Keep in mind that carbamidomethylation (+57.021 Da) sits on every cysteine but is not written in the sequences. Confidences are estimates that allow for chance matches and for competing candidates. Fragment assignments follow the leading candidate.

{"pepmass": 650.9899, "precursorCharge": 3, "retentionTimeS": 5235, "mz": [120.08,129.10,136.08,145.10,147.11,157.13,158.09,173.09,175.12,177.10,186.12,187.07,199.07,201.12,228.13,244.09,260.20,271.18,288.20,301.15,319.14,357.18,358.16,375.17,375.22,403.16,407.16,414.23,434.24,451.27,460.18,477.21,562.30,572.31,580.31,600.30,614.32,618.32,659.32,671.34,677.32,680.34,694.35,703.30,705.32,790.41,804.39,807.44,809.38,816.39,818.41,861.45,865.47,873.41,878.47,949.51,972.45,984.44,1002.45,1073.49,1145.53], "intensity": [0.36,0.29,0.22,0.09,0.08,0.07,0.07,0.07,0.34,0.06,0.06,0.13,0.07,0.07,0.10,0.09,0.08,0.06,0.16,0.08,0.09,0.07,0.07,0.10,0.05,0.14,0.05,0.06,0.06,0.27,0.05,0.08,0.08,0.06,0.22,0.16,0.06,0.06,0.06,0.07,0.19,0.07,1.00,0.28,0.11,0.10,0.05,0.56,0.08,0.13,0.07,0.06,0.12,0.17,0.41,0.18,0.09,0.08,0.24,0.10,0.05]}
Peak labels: 120.08 -> immonium F | 136.08 -> immonium Y | 158.09 -> y1-17 | 175.12 -> y1 | 186.12 -> int(GK) | 187.07 -> int(GE) | 199.07 -> b2 | 228.13 -> int(LN) | 244.09 -> int(NE) | 271.18 -> y2-17 | 288.20 -> y2 | 301.15 -> int(GKD) | 357.18 -> int(LNE) | 375.17 -> a4 | 403.16 -> b4 | 407.16 -> int(NEY) | 414.23 -> int(GKDL) | 434.24 -> y3-17 | 451.27 -> y3 | 460.18 -> b5 | 562.30 -> y4-18 | 580.31 -> y4 | 677.32 -> y5-17 | 694.35 -> y5 | 703.30 -> b7 | 790.41 -> y6-17 | 807.44 -> y6 | 816.39 -> b8 | 861.45 -> y7-17 | 873.41 -> b9 | 878.47 -> y7 | 949.51 -> y8 | 984.44 -> b10-18 | 1002.45 -> b10 | 1073.49 -> b11
Top candidate: (pyro)-QSGFGKDLGEAALNEYLR, 99%
Molecular formula: C86H131N23O29
Calculated mass: 1949.9483 Da
Intensity explained: 74%
Source protein: Cytosolic 10-formyltetrahydrofolate dehydrogenase (ALDH1L1, O75891)
Organism: Homo sapiens
Neutral mass: 1949.948 Da
Order not fixed by the main ion series: Q1-S2, G3-F4, K6-D7

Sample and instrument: In terms of species, the sample is from Homo sapiens. Conditions of this sample: clinical group: histologically normal; time: fetal; material: liver; extract: basic reversed-phase peptide fractionation; method: basic reversed-phase fractionation, LTQ Orbitrap Elite; fraction: 10. Enzymatic digestion was performed using trypsin. Fragmentation = HCD.